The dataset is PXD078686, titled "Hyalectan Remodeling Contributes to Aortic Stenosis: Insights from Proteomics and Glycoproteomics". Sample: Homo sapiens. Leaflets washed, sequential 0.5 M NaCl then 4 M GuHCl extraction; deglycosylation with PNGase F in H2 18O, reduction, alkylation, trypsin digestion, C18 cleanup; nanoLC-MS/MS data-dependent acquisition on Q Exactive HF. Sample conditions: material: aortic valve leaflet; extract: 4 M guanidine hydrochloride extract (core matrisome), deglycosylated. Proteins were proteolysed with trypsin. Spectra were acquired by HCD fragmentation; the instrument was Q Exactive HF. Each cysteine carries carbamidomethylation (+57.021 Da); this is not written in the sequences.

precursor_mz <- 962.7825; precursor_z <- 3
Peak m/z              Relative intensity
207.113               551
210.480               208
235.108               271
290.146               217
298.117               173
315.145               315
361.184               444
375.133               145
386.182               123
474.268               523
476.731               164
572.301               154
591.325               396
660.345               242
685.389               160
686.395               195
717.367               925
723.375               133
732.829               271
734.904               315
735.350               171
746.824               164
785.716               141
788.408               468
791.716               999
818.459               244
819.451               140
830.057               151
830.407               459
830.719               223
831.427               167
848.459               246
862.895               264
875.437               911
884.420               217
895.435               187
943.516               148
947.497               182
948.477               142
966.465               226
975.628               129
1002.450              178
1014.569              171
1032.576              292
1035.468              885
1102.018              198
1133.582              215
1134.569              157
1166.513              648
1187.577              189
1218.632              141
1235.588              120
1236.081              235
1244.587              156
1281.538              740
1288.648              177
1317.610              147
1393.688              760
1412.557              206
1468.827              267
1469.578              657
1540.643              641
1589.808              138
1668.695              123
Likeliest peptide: LATTGQLYLAWQAGMDMCSAGWLADR (confident)
Mods: only the fixed ones | Formula: C126H192N34O38S3 | Calculated mass: 2885.3299 Da | Intensity explained: 45% | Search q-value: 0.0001 | Precursor neutral mass: 2885.326 Da
Peak assignments: 290.146 y2, 361.184 y3, 474.268 y4, 660.345 y5, 717.367 y6, 788.408 y7, 875.437 y8, 1035.468 y9, 1166.513 y10, 1281.538 y11, 1540.643 y14, 1668.695 y15, 572.301 b6, 685.389 b7, 848.459 b8, 1032.576 b10, 831.427 b8-NH3, 943.516 b9-H2O, 1014.569 b10-H2O, 315.145 internal-WQ, 375.133 internal-AGMD, 386.182 internal-AWQ